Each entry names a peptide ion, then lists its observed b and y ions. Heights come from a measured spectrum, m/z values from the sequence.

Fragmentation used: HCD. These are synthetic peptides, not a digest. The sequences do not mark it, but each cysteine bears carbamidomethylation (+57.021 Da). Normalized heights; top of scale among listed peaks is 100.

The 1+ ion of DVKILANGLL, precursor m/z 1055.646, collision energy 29
343.198 22 b3
456.282 100 b4
569.366 61 b5
600.372 18 y6
640.403 63 b6
713.456 11 y7
754.446 13 b7
811.467 20 b8
841.551 24 y8
924.551 45 b9
940.619 16 y9

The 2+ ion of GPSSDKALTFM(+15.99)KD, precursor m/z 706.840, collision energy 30
155.081 18 b2
242.114 15 b3
262.140 100 y2
409.175 18 y3
444.173 17 b5
556.244 20 y4
572.267 13 b6
586.287 11 y10^2
640.321 10 b12^2
643.305 18 b7
657.291 19 y5
678.329 10 y12^2
756.389 25 b8
770.375 10 y6
857.436 31 b9
969.507 20 y8
1004.505 28 b10
1151.540 40 b11
1258.598 16 y11

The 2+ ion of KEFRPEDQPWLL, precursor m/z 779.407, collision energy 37
132.102 5 y1
245.186 11 y2
258.145 4 b2
451.722 12 b7^2
515.751 37 b8^2
528.318 4 y4
561.314 16 b4
564.278 35 b9^2
657.317 6 b10^2
713.859 7 b11^2
787.410 10 b6
902.437 100 b7
1030.495 99 b8
1300.668 5 y10
1313.627 15 b10

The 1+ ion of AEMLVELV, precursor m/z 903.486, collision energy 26
118.086 2 y1
201.087 13 b2
231.170 13 y2
332.127 74 b3
360.213 6 y3
445.212 97 b4
459.281 9 y4
544.280 79 b5
673.323 100 b6
786.407 47 b7